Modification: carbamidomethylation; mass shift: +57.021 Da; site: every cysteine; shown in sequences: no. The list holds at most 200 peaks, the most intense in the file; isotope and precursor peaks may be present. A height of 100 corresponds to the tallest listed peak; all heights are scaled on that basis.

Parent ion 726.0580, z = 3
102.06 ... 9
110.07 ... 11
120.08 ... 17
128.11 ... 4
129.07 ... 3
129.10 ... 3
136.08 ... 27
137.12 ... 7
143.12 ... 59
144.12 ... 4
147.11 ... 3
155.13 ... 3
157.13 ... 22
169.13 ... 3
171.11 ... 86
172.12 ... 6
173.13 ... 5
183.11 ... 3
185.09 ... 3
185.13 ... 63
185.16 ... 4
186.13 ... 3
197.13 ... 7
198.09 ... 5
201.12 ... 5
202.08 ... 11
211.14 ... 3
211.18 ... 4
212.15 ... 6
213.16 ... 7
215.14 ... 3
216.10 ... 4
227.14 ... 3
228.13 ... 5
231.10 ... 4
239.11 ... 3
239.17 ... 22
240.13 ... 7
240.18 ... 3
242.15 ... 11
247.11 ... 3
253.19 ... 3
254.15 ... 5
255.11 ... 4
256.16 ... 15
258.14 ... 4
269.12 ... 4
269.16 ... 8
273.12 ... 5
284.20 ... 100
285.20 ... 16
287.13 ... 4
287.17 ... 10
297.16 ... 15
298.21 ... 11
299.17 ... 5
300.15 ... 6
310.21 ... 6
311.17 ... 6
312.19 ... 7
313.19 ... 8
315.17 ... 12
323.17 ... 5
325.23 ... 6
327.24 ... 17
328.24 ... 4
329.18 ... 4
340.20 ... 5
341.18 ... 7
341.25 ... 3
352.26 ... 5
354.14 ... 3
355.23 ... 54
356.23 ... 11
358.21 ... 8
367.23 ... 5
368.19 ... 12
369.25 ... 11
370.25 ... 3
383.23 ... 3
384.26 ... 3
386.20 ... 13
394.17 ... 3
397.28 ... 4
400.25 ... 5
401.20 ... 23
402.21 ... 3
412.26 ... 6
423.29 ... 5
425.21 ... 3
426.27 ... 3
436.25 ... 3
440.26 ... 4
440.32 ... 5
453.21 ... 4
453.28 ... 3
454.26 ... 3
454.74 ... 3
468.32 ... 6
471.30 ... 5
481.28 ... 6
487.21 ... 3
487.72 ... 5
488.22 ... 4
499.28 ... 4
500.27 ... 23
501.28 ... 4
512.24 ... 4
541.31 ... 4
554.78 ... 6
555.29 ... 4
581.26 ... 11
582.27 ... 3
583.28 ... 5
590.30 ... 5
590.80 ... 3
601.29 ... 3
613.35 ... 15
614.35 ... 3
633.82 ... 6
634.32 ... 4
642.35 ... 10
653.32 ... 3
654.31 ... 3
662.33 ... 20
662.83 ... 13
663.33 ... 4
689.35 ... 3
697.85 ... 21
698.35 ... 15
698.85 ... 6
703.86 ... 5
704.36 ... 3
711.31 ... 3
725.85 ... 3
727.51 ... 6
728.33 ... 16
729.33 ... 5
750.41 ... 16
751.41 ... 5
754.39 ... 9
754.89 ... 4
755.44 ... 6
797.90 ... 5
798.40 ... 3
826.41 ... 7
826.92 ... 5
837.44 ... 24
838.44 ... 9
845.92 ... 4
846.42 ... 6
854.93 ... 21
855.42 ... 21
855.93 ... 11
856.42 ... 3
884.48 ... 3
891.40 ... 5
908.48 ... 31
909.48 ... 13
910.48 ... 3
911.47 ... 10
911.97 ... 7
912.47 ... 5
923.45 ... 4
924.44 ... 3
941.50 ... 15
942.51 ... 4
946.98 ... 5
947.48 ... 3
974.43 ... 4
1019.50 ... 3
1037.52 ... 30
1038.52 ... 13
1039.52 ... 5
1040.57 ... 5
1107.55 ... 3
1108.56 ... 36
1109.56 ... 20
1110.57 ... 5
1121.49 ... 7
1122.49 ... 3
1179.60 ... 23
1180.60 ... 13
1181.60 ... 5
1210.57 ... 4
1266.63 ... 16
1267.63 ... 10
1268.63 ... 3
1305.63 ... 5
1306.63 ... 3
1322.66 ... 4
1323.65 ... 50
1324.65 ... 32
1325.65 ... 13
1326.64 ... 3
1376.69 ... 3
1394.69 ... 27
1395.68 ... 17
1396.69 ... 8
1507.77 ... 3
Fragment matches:
- y1 +R[Label:13C(6)15N(4)], 185.13
- y2 +D, 300.15
- y3 +T, 401.20
- y4 +V, 500.27
- y5 +L, 613.35
- y6 +H, 750.41
- y7 +S, 837.44
- y8 +A, 908.48
- y8^2, 454.74
- y9 +E, 1037.52
- y10 +A, 1108.56
- y10^2, 554.78
- y11 +A, 1179.60
- y11^2, 590.30
- y12 +S, 1266.63
- y12^2, 633.82
- y13 +G, 1323.65
- y13^2, 662.33
- y14 +A, 1394.69
- y14^2, 697.85
- y15 +L, 1507.77
- y15^2, 754.39
- y16^2 +S, 797.90
- y17^2 +G, 826.41
- y18^2 +G, 854.93
- y19^2 +L, 911.47
- y20^2 +A, 946.98
- b2 +AV, 171.11
- b3 +L, 284.20
- b4 +A, 355.23
- b5 +L, 468.32
- y13-H2O, 1305.63
- y13-H2O^2, 653.32
- y14-H2O, 1376.69
- y18-H2O^2, 845.92
- a2, 143.12
- a4, 327.24
- a5, 440.32
- AG internal, 129.07
- SL-CO internal, 173.13
- SL-H2O internal, 183.11
- VL-CO internal, 185.16
- AGS-H2O internal, 198.09
- SL internal, 201.12
- GGS internal, 202.08
- VL internal, 213.16
- AGS internal, 216.10
- LGG internal, 228.13
- GSL-H2O internal, 240.13
- ALG internal, 242.15
- GSL internal, 258.14
- AGSA internal, 287.13
- LAL internal, 298.21
- ALGG internal, 299.17
- LGGS internal, 315.17
- GSLA internal, 329.18
- VLAL internal, 397.28
- immonium E, 102.06
- immonium H, 110.07
- a2+i, 144.12
- b2+i, 172.12
- y1+i, 186.13
- b3+i, 285.20
- a4+i, 328.24
- b4+i, 356.23
- y3+i, 402.21
- y4+i, 501.28
- y10^2+i, 555.29
- y11^2+i, 590.80
- y12^2+i, 634.32
- y13^2+i, 662.83
- y13^2+2i, 663.33
- y14^2+i, 698.35
- y14^2+2i, 698.85
- y6+i, 751.41
- y15^2+i, 754.89
- y16^2+i, 798.40
- y17^2+i, 826.92
- y7+i, 838.44
- y18-H2O^2+i, 846.42
- y18^2+i, 855.42
- y18^2+2i, 855.93
- y18^2+3i, 856.42
- y8+i, 909.48
- y8+2i, 910.48
- y19^2+i, 911.97
- y19^2+2i, 912.47
- y20^2+i, 947.48
- y9+i, 1038.52
- y9+2i, 1039.52
- y10+i, 1109.56
- y10+2i, 1110.57
- y11+i, 1180.60
- y11+2i, 1181.60
- y12+i, 1267.63
- y12+2i, 1268.63
- y13-H2O+i, 1306.63
- y13+i, 1324.65
- y13+2i, 1325.65
- y14+i, 1395.68
- y14+2i, 1396.69
Sequence: AVLALGGSLAGSAAEASHLVTDR[Label:13C(6)15N(4)]
Match probability: 99%
Modifications: a heavy SILAC label on R23; Mass error: -0.1 ppm; Explained intensity: 70%; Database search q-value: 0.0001; From protein: Mediator of DNA damage checkpoint protein 1 (MDC1, Q14676); Species: Homo sapiens; Observed mass: 2175.152 Da; Residues the ladder does not order: A1-V2

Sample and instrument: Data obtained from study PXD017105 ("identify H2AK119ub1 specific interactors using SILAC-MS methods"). The sample was obtained from Homo sapiens. Sample conditions: strain: HEK293T; material: nuclear extract pull-down; extract: mononucleosome pull-down, in-gel digest; bait: H2AK119ub1 mononucleosome and unmodified H2A mononucleosome mixed. Protease for the digest: trypsin. Fragmentation: HCD; instrument: Q Exactive.